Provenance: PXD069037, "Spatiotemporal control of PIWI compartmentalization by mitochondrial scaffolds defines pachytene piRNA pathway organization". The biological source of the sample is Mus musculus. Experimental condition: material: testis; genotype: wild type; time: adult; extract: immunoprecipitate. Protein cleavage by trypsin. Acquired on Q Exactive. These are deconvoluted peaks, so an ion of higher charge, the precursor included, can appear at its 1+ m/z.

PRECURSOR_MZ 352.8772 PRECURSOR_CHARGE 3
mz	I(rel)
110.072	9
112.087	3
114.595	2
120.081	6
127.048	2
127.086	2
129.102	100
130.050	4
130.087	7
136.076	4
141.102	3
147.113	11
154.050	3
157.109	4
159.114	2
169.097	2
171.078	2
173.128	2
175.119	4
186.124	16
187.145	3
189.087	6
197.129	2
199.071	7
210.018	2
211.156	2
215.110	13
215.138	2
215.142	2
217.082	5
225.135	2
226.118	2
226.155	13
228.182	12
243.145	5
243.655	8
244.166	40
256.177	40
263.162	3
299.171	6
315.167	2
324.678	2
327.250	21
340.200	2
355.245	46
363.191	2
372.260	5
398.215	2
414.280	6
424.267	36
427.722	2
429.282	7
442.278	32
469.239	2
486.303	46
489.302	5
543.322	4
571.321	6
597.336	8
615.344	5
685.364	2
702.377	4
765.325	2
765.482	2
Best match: RVVSEGGKPK
Match confidence: very high
Calculated monoisotopic mass: 1055.6087 Da | Error: +1.0 ppm | Explained intensity: 84% | Bond coverage: 8 of 9 | Measured neutral mass: 1055.610 Da | Order not fixed by the main ion series: R1-V2
Peak identities:
- 112.087: imm. R-NH3
- 120.081: b2-NH3(2+)
- 129.102: y1-H2O
- 130.087: y1-NH3
- 147.113: y1
- 186.124: int. GK
- 189.087: int. SE-CO
- 199.071: int. SE-H2O
- 215.142: y4(2+)
- 217.082: int. SE
- 226.155: y2-H2O
- 228.182: a2
- 243.145: int. GGK
- 243.655: y5(2+)
- 244.166: y2
- 256.177: b2
- 299.171: y6-H2O(2+)
- 327.250: a3
- 340.200: int. GGKP
- 355.245: b3
- 372.260: y3
- 414.280: a4
- 424.267: b4-H2O
- 429.282: y4
- 442.278: b4
- 486.303: y5
- 543.322: a5
- 571.321: b5
- 597.336: y6-H2O
- 615.344: y6
- 685.364: b7
- 702.377: y7